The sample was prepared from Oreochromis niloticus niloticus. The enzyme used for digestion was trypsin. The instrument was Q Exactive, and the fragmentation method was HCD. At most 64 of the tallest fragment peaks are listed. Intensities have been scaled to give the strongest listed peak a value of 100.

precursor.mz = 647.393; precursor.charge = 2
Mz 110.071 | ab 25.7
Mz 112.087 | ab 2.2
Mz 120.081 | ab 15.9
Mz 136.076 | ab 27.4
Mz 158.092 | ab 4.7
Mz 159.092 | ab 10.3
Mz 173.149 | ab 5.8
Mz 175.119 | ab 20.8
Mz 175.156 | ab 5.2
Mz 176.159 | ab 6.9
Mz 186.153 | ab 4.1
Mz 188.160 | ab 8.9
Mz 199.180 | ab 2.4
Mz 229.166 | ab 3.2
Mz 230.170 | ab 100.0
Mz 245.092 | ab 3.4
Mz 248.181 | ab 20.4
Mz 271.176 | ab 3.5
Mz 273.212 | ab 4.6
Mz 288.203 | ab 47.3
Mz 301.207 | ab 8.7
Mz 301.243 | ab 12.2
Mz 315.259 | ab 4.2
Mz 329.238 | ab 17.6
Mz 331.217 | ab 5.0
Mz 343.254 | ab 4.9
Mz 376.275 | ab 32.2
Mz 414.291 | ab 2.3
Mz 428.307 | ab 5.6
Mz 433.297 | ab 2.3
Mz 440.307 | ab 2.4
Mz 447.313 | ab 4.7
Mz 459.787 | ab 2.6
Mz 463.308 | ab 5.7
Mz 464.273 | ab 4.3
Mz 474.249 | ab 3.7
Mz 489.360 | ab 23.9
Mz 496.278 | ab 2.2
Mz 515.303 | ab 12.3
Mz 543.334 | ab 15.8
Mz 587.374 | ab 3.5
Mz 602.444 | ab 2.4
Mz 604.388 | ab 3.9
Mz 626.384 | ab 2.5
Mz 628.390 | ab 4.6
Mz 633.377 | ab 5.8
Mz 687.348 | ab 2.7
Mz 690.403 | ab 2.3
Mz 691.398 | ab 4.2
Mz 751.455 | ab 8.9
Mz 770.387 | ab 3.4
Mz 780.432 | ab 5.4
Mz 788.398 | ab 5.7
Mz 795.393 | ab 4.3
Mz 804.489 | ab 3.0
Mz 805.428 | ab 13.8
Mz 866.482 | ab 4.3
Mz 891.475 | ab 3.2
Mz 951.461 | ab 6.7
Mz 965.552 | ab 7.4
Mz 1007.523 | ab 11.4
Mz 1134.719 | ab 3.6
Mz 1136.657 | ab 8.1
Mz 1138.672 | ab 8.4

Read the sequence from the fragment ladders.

The precursor ion (m/z 647.393, charge 2+) has a neutral mass of 1292.771 Da.

The y series is read from the C-terminus and starts from water plus a proton (19.018):
y1 376.275: +357.257 = K(+229.16)
y2 489.360: +113.085 = L/I
y3 604.388: +115.028 = D
y4 751.455: +147.067 = F
y5 866.482: +115.027 = D
y6 965.552: +99.070 = V
The last y ion falls 328.23 short of MH+, which corresponds to V with the terminal +229.16

The b series is read from the N-terminus and starts from a proton (1.007):
b1 329.238: +328.231 = V with the terminal +229.16
b2 428.307: +99.069 = V
b3 543.334: +115.027 = D
b4 690.403: +147.069 = F
b5 805.428: +115.025 = D
Subtracting water and the last b ion from MH+: 470.34 = possibly K(+229.16) + L/I (order not shown)

The matched peptide is (tmt)-VVDFDLK(tmt), calculated mass 1292.775 Da. Telling L from I takes more than these masses.

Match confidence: 99%
Peak labels: imm F at 120.08, whole tag at 230.17, a1 at 301.24, b1 at 329.24, y1 at 376.28, b2 at 428.31, y2 at 489.36, b3 at 543.33, y3 at 604.39, b4 at 690.40, y4 at 751.46, b5 at 805.43, y5 at 866.48, y6 at 965.55
Likely interfering peptide: (tmt)-SPASDTYIVFGEAK(tmt), 3+, precursor 648.36. Ions: y2 at 447.31, y4 at 633.38, b5 at 687.35, b6 at 788.40, b7 at 951.46